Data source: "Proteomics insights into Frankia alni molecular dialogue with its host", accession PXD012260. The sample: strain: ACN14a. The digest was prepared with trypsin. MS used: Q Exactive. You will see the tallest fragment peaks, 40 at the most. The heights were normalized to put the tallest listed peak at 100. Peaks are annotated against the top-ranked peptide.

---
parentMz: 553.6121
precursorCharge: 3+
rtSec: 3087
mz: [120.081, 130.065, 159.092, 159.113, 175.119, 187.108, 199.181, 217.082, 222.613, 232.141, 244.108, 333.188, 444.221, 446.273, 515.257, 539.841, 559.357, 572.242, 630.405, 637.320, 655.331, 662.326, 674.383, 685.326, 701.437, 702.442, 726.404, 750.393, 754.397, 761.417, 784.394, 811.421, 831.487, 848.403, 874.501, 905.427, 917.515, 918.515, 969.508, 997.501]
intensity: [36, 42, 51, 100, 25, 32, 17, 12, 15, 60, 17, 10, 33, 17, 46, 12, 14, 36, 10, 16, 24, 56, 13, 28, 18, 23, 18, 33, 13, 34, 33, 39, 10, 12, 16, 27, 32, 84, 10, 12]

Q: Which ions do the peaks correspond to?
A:
- y1 +R, 175.119
- y2 +G, 232.141
- y4 +PD, 444.221
- y4²⁺, 222.613
- y5 +A, 515.257
- y6 +F, 662.326
- y7 +W, 848.403
- y8 +G, 905.427
- b6, 655.331
- b7 +V, 754.397
- b8 +G, 811.421
- b9 +W, 997.501
- b6-H2O, 637.320
- a7, 726.404
- a9, 969.508
- SV-CO internal, 159.113
- SV internal, 187.108
- GW internal, 244.108
- Imm-F, 120.081
- Imm-W, 159.092

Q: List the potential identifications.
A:
#1 RAPGWSVGWFAPDGR: 0.99

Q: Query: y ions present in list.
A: y1, y2, y4, y5, y6, y7 and y8.